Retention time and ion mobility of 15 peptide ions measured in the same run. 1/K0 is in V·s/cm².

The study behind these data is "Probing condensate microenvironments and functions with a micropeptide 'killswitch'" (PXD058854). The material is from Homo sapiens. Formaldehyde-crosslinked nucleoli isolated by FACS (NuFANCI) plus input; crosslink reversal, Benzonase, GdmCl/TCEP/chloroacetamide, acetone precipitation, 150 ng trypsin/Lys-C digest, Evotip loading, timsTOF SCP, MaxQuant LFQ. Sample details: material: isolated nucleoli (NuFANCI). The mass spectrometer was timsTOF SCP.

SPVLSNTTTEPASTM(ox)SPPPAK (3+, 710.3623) RT 22.6 min; 1/K0 = 0.935
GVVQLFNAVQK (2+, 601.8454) RT 40.4 min; 1/K0 = 0.926
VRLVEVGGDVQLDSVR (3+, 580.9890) RT 36.0 min; 1/K0 = 0.810
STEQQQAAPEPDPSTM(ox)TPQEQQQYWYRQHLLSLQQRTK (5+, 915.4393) RT 33.7 min; 1/K0 = 0.957
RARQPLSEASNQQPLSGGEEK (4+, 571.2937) RT 16.7 min; 1/K0 = 0.881
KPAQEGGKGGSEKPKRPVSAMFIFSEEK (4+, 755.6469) RT 28.5 min; 1/K0 = 0.949
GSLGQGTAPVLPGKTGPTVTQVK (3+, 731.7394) RT 30.7 min; 1/K0 = 0.911
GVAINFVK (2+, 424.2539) RT 32.0 min; 1/K0 = 0.760
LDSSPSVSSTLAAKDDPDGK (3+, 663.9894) RT 23.3 min; 1/K0 = 0.871
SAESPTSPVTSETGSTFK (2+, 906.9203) RT 25.6 min; 1/K0 = 1.082
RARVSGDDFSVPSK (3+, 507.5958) RT 17.7 min; 1/K0 = 0.807
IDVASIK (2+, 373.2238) RT 23.1 min; 1/K0 = 0.705
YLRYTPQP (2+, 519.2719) RT 23.3 min; 1/K0 = 0.879
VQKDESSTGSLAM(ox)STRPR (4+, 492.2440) RT 12.8 min; 1/K0 = 0.804
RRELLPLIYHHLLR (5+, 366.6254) RT 36.7 min; 1/K0 = 0.706